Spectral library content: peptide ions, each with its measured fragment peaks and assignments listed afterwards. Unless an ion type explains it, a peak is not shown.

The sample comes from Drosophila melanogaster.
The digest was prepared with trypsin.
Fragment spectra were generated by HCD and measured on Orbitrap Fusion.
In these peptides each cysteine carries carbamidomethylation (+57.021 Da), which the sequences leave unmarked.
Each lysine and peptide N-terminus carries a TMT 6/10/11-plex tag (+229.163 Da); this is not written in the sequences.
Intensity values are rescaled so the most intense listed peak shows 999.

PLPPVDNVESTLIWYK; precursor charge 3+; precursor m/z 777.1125
	136.075 [379] = Y immonium
	230.170 [968] = whole tag
	376.275 [999] = y1
	440.307 [513] = b2
	523.250 [217] = int(PPVDN)
	539.338 [485] = y2
	725.417 [600] = y3
	733.483 [338] = b5
	838.503 [512] = y4
	848.508 [263] = b6
	962.551 [763] = b7
Assignment confidence: almost certain, 99%